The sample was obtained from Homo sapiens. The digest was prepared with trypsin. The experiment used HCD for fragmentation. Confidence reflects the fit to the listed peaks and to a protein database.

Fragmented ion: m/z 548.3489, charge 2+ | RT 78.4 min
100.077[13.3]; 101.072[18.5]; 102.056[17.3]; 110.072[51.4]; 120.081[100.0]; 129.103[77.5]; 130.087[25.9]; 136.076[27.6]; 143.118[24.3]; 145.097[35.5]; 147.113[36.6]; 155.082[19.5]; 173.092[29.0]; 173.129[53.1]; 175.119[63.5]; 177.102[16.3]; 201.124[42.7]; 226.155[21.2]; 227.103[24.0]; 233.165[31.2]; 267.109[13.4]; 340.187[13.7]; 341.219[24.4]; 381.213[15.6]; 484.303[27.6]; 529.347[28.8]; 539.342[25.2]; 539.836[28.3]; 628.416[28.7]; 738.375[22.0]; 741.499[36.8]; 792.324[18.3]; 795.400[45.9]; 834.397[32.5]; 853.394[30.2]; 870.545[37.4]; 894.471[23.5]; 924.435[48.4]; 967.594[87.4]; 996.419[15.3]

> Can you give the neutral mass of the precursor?
(m/z − 1.00728) × 2 = 1094.683 Da.

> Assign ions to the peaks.
y1 175.119; y5 529.347; y6 628.416; y7 741.499; y8 870.545; y9 967.594; y9²⁺ 484.303; b2 226.155; parent-H2O²⁺ 539.342; parent-NH3²⁺ 539.836; PEL internal 340.187; Imm-E 102.056

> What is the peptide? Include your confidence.
KPELVLAAVR
Certainty: 0.99

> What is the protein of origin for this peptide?
Protein unc-45 homolog B (UNC45B, Q8IWX7), residues 192 to 201.

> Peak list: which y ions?
y1, y5, y6, y7, y8 and y9.

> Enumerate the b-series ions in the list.
b2.

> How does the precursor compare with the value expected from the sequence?
Error +1.9 ppm vs. calculated m/z 548.3479.